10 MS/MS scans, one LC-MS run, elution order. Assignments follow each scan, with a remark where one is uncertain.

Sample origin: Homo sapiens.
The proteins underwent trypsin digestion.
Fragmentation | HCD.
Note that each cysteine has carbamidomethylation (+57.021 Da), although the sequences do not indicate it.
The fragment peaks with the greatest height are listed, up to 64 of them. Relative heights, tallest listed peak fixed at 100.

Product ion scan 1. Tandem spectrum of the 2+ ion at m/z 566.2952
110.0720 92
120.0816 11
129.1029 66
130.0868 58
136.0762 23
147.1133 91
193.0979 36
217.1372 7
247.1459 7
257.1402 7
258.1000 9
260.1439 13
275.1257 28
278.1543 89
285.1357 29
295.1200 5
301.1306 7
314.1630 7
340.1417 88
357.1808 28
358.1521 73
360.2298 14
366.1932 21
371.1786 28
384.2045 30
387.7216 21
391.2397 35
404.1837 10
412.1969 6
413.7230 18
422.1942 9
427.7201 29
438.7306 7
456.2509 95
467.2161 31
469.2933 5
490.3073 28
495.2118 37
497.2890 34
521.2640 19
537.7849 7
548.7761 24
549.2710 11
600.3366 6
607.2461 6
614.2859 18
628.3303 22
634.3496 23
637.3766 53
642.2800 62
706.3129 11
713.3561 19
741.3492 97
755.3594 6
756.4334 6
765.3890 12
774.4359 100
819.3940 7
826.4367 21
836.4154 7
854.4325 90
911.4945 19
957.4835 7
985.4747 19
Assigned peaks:
774.4359,y6
741.3492,b6
456.2509,y7++
110.0720,immonium H
147.1133,y1
854.4325,b7
278.1543,y2
340.1417,b3-H2O
358.1521,b3
129.1029,y1-H2O
642.2800,b5
130.0868,y1-NH3
637.3766,y5
495.2118,b4
193.0979,a2
391.2397,y3
497.2890,internal-HFVL
467.2161,a4
384.2045,internal-HFV
427.7201,b7++
285.1357,internal-HF
371.1786,b6++
490.3073,y4
275.1257,internal-HH
136.0762,immonium Y
826.4367,a7
387.7216,y6++
985.4747,b8
911.4945,y7
521.2640,internal-HHFV
713.3561,a6
614.2859,a5
360.2298,internal-FVL
260.1439,y2-H2O
120.0816,immonium F
422.1942,internal-HHF
301.1306,internal-YH
257.1402,internal-HF-CO
537.7849,y8++
836.4154,b7-H2O
247.1459,internal-FV
957.4835,a8
ID: GYHHFVLMK 0.99
Chemical formula: C54H78N14O11S
Stretches of unproven order: none

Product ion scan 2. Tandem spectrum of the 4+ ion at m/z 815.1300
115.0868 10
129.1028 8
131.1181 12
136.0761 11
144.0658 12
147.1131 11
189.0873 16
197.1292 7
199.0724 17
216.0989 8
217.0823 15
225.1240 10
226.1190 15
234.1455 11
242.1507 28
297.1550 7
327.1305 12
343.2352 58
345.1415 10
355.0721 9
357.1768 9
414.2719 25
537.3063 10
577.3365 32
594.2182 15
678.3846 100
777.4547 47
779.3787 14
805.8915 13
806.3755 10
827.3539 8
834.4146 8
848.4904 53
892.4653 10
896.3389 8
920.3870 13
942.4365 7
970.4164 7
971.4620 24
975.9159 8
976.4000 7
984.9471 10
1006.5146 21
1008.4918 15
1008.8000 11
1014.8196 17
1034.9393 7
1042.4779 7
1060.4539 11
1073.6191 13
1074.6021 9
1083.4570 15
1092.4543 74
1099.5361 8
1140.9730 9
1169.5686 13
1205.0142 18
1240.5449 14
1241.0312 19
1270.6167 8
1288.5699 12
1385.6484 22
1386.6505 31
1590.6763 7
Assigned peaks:
678.3846,y6
1092.4543,b19++
343.2352,y3
848.4904,y8
777.4547,y7
577.3365,y5
414.2719,y4
971.4620,y26+++
1205.0142,b21++
199.0724,b2-H2O
189.0873,a2
594.2182,internal-PHDED
1083.4570,b19-H2O++
226.1190,internal-PQ
217.0823,b2
1240.5449,b22++
1288.5699,b11
327.1305,b3-H2O
136.0761,immonium Y
1060.4539,b9
147.1131,y1
537.3063,y10++
345.1415,b3
1140.9730,b20++
827.3539,b22+++
216.0989,internal-QS
129.1028,y1-H2O
942.4365,y25+++
197.1292,internal-PV
1034.9393,b18++
970.4164,b17++
1590.6763,b14
297.1550,internal-PQA
1042.4779,y19++
ID: DTQSEDRVELDSQSPHDEDPQAVTYAPVK via the M+1 peak 0.90
Chemical formula: C136H210N38O55
Stretches of unproven order: D1-T2, E5-E9, S12-S14, P15-D17, P27-V28

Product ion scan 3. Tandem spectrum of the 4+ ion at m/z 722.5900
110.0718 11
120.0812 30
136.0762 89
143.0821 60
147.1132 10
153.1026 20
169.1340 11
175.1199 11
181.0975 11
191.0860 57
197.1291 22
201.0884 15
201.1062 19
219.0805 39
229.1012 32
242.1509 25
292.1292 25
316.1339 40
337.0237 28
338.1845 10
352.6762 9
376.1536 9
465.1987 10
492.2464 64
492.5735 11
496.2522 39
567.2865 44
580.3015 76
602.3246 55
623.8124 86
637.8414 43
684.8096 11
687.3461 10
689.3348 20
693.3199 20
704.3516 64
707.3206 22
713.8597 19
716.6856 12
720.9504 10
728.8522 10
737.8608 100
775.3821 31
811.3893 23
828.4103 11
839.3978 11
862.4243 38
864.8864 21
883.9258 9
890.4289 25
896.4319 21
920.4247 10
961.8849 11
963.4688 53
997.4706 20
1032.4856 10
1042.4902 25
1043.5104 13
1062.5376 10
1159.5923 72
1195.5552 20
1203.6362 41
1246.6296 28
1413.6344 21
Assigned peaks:
737.8608,y14++
136.0762,immonium Y
623.8124,y12++
580.3015,y11++
1159.5923,y11
492.2464,y14+++
704.3516,y6
191.0860,a2
963.4688,y9
567.2865,y5
316.1339,internal-PMS
496.2522,y4
219.0805,b2
862.4243,y8
229.1012,internal-PM
775.3821,y7
120.0812,immonium F
1246.6296,y12
292.1292,internal-YQ
890.4289,y24+++
811.3893,y15++
707.3206,b12++
197.1291,internal-PV
1413.6344,b12
864.8864,b15++
689.3348,y13++
201.1062,internal-PM-CO
201.0884,internal-AE
110.0718,immonium H
169.1340,internal-PV-CO
175.1199,y1
1062.5376,y10
728.8522,y14-H2O++
920.4247,b8-H2O
338.1845,y2
352.6762,y6++
ID: SMYGAHKYQAEFPMSPVTSAHAGTYR 0.99
Chemical formula: C128H187N35O38S2
Stretches of unproven order: S1-M2, Y3-E11, G23-T24

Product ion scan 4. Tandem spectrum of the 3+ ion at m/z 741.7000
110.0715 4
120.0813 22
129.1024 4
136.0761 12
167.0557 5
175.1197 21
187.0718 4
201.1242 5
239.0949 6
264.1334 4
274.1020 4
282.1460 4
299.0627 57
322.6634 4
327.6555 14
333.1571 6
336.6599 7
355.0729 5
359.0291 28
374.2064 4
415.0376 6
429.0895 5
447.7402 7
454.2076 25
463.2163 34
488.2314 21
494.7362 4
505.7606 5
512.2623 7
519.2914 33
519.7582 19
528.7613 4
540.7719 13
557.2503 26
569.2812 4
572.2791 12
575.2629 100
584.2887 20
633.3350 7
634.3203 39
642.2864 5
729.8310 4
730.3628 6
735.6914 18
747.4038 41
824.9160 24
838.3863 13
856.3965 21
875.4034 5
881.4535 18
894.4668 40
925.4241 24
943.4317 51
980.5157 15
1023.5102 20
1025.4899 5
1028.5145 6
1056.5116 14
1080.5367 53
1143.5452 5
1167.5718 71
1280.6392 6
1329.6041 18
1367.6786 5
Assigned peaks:
575.2629,b5
1167.5718,y10
1080.5367,y9
943.4317,b9
747.4038,y6
894.4668,y7
634.3203,y5
463.2163,b9-H2O++
519.2914,y4
557.2503,b5-H2O
925.4241,b9-H2O
824.9160,y15++
120.0813,immonium F
856.3965,b8
488.2314,b4
175.1197,y1
1023.5102,y8
584.2887,y10++
519.7582,b10-H2O++
735.6914,prec-H2O+++
1329.6041,b13
1056.5116,b10
327.6555,b6-H2O++
838.3863,b8-H2O
540.7719,y9++
572.2791,b11++
447.7402,y7++
336.6599,b6++
512.2623,y8++
1280.6392,y11
201.1242,internal-SL
1025.4899,y19-NH3++
1143.5452,b11
1367.6786,y12
274.1020,internal-SGE
374.2064,y6++
729.8310,b14-H2O++
187.0718,internal-GE
282.1460,internal-SPP
528.7613,b10++
264.1334,internal-SPP-H2O
ID: REMASPPSSLSGEFLDTKDR 0.99
Chemical formula: C93H151N27O34S
Stretches of unproven order: R1-A4, P7-S8, T17-D19

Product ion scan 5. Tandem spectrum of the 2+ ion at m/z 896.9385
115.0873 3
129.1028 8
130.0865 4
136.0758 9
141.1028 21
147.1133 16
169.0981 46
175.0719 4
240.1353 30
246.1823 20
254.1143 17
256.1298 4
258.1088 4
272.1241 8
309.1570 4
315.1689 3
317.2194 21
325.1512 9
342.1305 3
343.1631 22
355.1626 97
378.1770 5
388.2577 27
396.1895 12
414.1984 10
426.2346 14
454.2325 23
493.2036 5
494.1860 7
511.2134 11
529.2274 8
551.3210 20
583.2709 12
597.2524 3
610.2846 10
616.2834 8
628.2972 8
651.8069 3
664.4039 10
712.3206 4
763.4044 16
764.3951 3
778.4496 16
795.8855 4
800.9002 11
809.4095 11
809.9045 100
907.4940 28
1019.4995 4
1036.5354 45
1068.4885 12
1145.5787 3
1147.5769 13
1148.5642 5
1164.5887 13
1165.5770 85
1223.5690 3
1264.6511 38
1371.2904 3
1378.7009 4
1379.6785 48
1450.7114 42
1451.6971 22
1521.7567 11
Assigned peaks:
809.9045,y15++
355.1626,internal-PAAD
1165.5770,y10
1379.6785,y12
169.0981,internal-PA
1036.5354,y9
1450.7114,y13
1264.6511,y11
240.1353,internal-PAA
907.4940,y8
388.2577,y4
454.2325,internal-PAADV
343.1631,b4
317.2194,y3
141.1028,internal-PA-CO
551.3210,y5
246.1823,y2
254.1143,b3-H2O
147.1133,y1
778.4496,y7
1147.5769,y10-H2O
396.1895,b5-H2O
583.2709,internal-PAADVQ[+0.9840]
511.2134,b6-H2O
800.9002,y15-H2O++
1521.7567,y14
664.4039,y6
610.2846,b7-H2O
414.1984,b5
325.1512,b4-H2O
136.0758,immonium Y
272.1241,b3
628.2972,b7
529.2274,b6
129.1028,y1-H2O
258.1088,internal-AAD
1019.4995,y9-NH3
130.0865,y1-NH3
175.0719,b2
256.1298,internal-SPA
315.1689,a4
ID: SSPAADVQ[+0.9840]EENLYAAVK 0.99
Chemical formula: C77H121N19O30
Stretches of unproven order: none

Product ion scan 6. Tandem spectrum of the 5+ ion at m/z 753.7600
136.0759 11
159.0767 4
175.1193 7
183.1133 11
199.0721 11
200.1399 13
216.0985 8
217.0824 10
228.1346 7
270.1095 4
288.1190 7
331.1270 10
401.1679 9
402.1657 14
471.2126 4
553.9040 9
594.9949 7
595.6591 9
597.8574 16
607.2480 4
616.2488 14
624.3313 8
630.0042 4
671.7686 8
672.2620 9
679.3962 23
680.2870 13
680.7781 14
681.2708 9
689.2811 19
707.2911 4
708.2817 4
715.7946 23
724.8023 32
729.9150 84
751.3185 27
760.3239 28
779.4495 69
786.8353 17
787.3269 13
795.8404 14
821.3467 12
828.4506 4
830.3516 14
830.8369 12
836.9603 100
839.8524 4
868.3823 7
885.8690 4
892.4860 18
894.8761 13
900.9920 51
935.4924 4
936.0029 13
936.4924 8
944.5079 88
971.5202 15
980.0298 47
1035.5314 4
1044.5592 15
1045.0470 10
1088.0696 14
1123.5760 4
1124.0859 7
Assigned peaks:
836.9603,y14++
944.5079,y16++
729.9150,y12++
779.4495,y13++
900.9920,y15++
980.0298,y17++
724.8023,b12++
760.3239,b13++
751.3185,b13-H2O++
679.3962,y11++
715.7946,b12-H2O++
689.2811,b11++
892.4860,y15-NH3++
786.8353,b14-H2O++
597.8574,y10++
971.5202,y17-NH3++
1044.5592,y18++
830.3516,b15-H2O++
795.8404,b14++
616.2488,b10-NH3++
680.7781,b11-NH3++
1088.0696,y19++
402.1657,internal-ASQD
787.3269,b14-NH3++
936.0029,y16-NH3++
200.1399,a2
680.2870,b11-H2O++
894.8761,b16-H2O++
830.8369,b15-NH3++
199.0721,internal-DT-H2O
136.0759,immonium Y
217.0824,internal-DT
331.1270,internal-SQD
216.0985,internal-SQ
868.3823,b7-NH3
288.1190,internal-ASE
1124.0859,y20++ 13C
175.1193,y1
228.1346,b2
828.4506,y14-NH3++
270.1095,internal-ASE-H2O
159.0767,internal-AS
630.0042,y16+++
935.4924,y16-H2O++
1123.5760,y20++
1035.5314,y18-H2O++
ID: QVEEDRQM[+15.9949]DTEAAASEASQDVTYAQLHSLTLRR 0.90
Chemical formula: C154H250N48O60S
Stretches of unproven order: Q1-V2, E3-E11, A24-R32

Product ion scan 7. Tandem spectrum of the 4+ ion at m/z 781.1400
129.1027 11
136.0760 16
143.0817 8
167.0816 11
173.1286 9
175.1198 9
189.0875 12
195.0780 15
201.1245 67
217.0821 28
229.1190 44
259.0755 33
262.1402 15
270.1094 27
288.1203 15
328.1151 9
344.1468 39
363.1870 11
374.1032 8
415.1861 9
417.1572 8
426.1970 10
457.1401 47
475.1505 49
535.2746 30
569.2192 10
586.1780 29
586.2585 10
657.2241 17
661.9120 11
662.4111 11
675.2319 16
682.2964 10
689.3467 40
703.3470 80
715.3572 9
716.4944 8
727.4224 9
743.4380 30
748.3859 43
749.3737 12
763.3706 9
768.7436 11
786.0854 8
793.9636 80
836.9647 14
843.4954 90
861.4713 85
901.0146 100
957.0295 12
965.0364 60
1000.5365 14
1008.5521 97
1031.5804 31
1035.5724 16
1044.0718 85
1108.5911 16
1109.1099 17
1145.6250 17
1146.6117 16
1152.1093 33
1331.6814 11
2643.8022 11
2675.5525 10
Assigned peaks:
901.0146,y15++
1008.5521,y17++
843.4954,y14++
1044.0718,y18++
793.9636,y13++
965.0364,y16++
1152.1093,y20++
743.4380,y12++
270.1094,internal-ASE-H2O
1108.5911,y19++
136.0760,immonium Y
288.1203,internal-ASE
662.4111,y11++ 13C
661.9120,y11++
129.1027,y1-H2O
ID: Q[+0.9840]MDTEAAASEASQDVTYAQLHSLTLRRK 0.80; QMDTEAAASEASQDVTYAQLHSLTLRRK via the M+1 peak 0.05
Deamidation and a 13C precursor both add about 1 Da.

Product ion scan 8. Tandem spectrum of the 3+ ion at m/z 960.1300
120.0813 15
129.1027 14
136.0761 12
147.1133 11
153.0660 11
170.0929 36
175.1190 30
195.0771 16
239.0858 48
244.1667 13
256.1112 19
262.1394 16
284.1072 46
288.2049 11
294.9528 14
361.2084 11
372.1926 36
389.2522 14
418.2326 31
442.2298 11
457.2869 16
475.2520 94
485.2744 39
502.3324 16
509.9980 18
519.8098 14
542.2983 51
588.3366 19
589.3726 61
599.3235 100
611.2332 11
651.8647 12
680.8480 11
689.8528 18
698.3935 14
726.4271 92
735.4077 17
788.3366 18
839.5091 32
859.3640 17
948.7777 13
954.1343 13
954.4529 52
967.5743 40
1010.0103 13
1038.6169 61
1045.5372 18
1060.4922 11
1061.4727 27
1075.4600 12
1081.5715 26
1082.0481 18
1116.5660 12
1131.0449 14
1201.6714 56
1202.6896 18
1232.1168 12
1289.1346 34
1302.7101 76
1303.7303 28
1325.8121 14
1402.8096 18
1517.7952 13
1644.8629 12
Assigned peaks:
726.4271,y6
1302.7101,y11
589.3726,y5
1038.6169,y9
1201.6714,y10
954.4529,prec-NH3+++
284.1072,b2-H2O
967.5743,y8
1289.1346,y24++
839.5091,y7
175.1190,y1
1045.5372,y19++
502.3324,y4
519.8098,y9++
389.2522,y3
1010.0103,y18++
954.1343,prec-H2O+++
1116.5660,y21++
136.0761,immonium Y
651.8647,y11++
1644.8629,y14
288.2049,y2
ID: [+42.0106]-QMDTEAAASEASQDVTYAQLHSLTLR 0.99
Chemical formula: C120H192N34O46S
Stretches of unproven order: Q1-M2, D3-E5, S9-S12, Q13-V15

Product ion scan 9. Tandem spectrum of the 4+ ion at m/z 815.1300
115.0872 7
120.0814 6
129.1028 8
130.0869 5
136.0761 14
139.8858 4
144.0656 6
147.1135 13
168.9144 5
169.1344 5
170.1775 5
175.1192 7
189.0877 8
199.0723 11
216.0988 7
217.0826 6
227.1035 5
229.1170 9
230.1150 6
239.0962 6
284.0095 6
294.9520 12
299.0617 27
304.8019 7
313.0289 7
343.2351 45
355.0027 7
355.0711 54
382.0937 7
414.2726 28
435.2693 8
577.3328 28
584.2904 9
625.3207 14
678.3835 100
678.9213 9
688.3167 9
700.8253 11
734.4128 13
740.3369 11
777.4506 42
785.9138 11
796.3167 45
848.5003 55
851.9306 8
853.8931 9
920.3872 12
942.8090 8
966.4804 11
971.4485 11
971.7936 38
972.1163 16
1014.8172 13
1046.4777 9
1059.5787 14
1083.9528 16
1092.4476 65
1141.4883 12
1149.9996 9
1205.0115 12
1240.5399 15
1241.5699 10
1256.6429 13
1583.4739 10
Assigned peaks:
678.3835,y6
1092.4476,b19++
848.5003,y8
343.2351,y3
777.4506,y7
414.2726,y4
577.3328,y5
1083.9528,b19-NH3++
1240.5399,b22++
136.0761,immonium Y
147.1135,y1
1205.0115,b21++
199.0723,b2-H2O
971.4485,y26+++
229.1170,internal-VE
189.0877,a2
129.1028,y1-H2O
216.0988,internal-QS
217.0826,b2
230.1150,internal-TQ
130.0869,y1-NH3
ID: DTQSEDRVELDSQSPHDEDPQAVTYAPVK via the M+1 peak 0.90
Chemical formula: C136H210N38O55
Stretches of unproven order: D1-T2, S4-D19, P20-Q21, P27-V28

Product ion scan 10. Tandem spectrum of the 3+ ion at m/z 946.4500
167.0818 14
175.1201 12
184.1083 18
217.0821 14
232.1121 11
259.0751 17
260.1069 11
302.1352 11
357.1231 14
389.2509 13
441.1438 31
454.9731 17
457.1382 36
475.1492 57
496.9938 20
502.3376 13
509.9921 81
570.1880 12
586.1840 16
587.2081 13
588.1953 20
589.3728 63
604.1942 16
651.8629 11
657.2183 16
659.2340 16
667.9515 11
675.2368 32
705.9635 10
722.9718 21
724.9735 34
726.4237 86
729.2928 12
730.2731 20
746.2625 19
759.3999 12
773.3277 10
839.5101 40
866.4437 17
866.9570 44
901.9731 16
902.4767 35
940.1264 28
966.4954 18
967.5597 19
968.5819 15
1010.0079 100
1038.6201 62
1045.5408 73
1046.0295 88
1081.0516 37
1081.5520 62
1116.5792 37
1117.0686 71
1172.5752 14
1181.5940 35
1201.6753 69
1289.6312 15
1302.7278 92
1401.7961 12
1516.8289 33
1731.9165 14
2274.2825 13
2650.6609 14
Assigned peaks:
1302.7278,y11
1046.0295,y19++
726.4237,y6
1117.0686,y21++
1201.6753,y10
589.3728,y5
1038.6201,y9
1081.5520,y20++
866.9570,y15++
839.5101,y7
1181.5940,y22++
902.4767,y16++
1516.8289,y13
730.2731,b7-NH3
588.1953,b5-NH3
967.5597,y8
659.2340,b6-NH3
1289.6312,y24++
357.1231,b3-H2O
217.0821,internal-DT
1172.5752,y22-H2O++
502.3376,y4
587.2081,b5-H2O
389.2509,y3
175.1201,y1
1401.7961,y12
729.2928,b7-H2O
302.1352,internal-TEA
651.8629,y11++
260.1069,b2
232.1121,a2
ID: QMDTEAAASEASQ[+0.9840]DVTYAQLHSLTLR 0.95
Chemical formula: C118H189N33O46S
Stretches of unproven order: Q1-M2, D3-T4, A8-E10, S12-Q13, T24-L25